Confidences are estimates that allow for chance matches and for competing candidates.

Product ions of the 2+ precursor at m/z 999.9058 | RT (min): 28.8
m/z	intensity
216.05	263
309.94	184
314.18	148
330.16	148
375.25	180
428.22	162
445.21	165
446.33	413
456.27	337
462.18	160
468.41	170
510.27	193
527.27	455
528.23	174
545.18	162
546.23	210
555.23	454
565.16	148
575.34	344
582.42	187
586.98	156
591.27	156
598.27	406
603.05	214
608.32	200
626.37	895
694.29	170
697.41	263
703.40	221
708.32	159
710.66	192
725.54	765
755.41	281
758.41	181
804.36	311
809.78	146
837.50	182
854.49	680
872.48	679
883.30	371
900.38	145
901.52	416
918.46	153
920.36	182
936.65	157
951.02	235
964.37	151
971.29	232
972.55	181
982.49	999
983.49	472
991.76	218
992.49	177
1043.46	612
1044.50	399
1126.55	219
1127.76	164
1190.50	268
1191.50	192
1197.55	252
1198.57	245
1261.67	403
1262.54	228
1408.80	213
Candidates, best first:
* TNMDEFAM[Oxidation]GSSTENSAYK - confident
Mods: oxidation on M8; Molecular formula: C81H123N21O34S2; Monoisotopic mass: 1997.7983 Da; Error: -0.6 ppm; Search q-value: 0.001; Precursor neutral mass: 1997.797 Da; Order not fixed by the main ion series: T1-N2, M3-D4, G9-E13, S15-A16, Y17-K18
Marked peaks: 216.05: b2, 309.94: y2, 330.16: b3-17, 445.21: b4-17, 462.18: b4, 468.41: y4, 582.42: y5, 591.27: b5, 694.29: y6-17, 1043.46: y10, 1044.50: y10 isotope, 1190.50: y11, 1191.50: y11 isotope, 1261.67: y12, 1262.54: y12 isotope, 1408.80: y13

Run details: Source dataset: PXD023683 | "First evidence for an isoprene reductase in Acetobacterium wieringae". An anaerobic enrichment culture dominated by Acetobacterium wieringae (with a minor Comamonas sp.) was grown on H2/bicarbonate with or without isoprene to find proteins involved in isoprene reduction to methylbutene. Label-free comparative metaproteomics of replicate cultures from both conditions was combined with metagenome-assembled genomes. The sample was digested using trypsin. Note that the data were acquired on Orbitrap Fusion Lumos with HCD fragmentation. Expect fragment mass errors of up to 0.5 m/z.